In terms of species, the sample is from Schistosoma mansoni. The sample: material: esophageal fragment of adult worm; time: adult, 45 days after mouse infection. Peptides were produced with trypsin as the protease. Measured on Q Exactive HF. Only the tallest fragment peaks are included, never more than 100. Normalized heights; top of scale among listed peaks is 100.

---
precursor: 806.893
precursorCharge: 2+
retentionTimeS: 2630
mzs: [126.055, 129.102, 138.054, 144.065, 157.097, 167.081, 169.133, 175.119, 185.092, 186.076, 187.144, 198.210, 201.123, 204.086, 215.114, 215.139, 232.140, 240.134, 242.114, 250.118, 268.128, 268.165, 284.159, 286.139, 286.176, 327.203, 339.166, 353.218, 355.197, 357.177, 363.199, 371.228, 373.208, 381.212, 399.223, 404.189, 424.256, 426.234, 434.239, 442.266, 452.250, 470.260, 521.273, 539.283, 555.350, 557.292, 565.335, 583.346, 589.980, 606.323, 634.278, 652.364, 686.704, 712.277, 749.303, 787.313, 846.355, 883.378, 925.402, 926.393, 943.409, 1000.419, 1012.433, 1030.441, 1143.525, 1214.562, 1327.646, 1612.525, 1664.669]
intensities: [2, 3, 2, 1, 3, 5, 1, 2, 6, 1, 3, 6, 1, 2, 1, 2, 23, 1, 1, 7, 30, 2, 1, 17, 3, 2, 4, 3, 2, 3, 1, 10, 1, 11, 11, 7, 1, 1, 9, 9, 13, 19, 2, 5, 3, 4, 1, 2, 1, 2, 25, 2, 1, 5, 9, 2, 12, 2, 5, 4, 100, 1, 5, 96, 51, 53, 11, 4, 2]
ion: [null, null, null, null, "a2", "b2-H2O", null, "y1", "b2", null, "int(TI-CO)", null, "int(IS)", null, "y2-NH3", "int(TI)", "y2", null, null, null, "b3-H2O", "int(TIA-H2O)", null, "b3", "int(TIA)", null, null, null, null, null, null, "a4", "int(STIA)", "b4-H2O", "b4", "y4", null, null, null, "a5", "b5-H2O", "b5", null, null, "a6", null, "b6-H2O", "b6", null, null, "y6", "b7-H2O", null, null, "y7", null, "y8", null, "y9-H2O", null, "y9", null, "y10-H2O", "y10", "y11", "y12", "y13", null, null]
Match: PSTIAISPPDTEGDGR
Probability correct: 99%
Alternative assignments: -
Chemical formula: C67H109N19O27
Bonds covered: 12 of 15
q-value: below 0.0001
Protein: Putative platelet-activating factor acetylhydrolase ib (A0A3Q0KHP9)
Position in protein: 2-17